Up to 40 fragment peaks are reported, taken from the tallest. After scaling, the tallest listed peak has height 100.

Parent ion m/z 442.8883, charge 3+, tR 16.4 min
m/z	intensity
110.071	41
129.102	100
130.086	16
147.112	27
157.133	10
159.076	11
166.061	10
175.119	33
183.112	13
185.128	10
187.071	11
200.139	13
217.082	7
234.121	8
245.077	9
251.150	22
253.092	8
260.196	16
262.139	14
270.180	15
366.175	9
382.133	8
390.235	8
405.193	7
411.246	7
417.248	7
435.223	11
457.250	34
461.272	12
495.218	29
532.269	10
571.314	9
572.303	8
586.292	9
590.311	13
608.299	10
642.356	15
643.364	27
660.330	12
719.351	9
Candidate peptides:
#1 LHDELEEAKDK	99%
Theoretical neutral mass: 1325.6463 Da
Precursor error: -2.4 ppm
Explained intensity: 51%
Protein match: Eukaryotic translation initiation factor 4 gamma 3 (EIF4G3, O43432)
Species: Homo sapiens
Observed mass: 1325.643 Da
Ion assignments:
immonium H: 110.07
y1-H2O+: 129.10
y1-NH3+: 130.09
y1+: 147.11
b2+: 251.15
y2+: 262.14
b3+: 366.18
HDE internal: 382.13
y3+: 390.24
y10+++: 405.19
y4+: 461.27
b4+: 495.22
y5-H2O+: 572.30
y5+: 590.31
b5+: 608.30
y6+: 719.35

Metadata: Species: Homo sapiens. Sample conditions: strain: A549; material: cell lysate immunoprecipitate; genotype: FGFR3 overexpression; extract: anti-FLAG immunoprecipitation. Proteins were cut into peptides with trypsin. The measurements used Orbitrap Exploris 480 as the mass spectrometer and HCD for fragmentation.